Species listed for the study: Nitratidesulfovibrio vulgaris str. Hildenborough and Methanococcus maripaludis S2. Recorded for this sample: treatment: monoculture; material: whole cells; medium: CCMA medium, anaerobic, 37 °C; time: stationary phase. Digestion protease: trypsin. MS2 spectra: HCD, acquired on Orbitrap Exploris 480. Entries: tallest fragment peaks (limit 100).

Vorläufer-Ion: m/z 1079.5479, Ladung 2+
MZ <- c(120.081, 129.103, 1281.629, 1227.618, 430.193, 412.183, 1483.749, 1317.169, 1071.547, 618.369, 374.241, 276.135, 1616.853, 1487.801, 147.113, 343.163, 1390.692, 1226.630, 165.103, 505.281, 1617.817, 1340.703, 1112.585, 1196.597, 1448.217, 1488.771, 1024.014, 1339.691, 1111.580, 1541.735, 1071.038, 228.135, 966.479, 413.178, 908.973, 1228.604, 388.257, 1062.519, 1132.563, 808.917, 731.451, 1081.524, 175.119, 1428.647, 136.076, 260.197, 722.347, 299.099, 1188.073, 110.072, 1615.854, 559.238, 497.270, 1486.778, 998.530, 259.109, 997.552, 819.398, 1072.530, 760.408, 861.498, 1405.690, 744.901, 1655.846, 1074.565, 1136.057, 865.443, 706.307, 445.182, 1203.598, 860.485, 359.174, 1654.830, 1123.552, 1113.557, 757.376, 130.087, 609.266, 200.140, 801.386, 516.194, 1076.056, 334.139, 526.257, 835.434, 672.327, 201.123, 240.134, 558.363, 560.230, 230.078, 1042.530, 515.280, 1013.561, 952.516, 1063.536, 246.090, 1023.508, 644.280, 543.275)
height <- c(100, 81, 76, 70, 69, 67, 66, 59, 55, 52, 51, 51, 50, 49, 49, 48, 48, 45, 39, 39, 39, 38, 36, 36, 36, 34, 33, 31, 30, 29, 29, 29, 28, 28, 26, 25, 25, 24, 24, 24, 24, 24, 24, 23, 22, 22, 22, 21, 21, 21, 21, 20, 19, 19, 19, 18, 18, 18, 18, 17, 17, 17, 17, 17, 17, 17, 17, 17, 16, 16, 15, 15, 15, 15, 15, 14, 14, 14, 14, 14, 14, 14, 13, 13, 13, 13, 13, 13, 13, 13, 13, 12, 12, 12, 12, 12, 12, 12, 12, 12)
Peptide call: INDSIEFIDNHEILMNIK, probability 0.50; LNDSIEFIDNHEILMNIK, probability 0.50
I/L variants: identical fragment masses.
Annotated peaks (first sequence):
- 147.113: y1
- 260.197: y2
- 374.241: y3
- 505.281: y4
- 618.369: y5
- 731.451: y6
- 860.485: y7
- 997.552: y8
- 1111.580: y9
- 1226.630: y10
- 1339.691: y11
- 1486.778: y12
- 228.135: b2
- 343.163: b3
- 430.193: b4
- 543.275: b5
- 672.327: b6
- 819.398: b7
- 129.103: y1-H2O
- 130.087: y1-NH3
- 412.183: b4-H2O
- 526.257: b5-NH3
- 801.386: b7-H2O
- 200.140: a2
- 515.280: a5
- 1071.038: parent-NH3^2
- 359.174: LMN internal
- 110.072: immonium H
- 120.081: immonium F
- 1071.547: parent-NH3^2 13C
- 1112.585: y9 13C
- 1340.703: y11 13C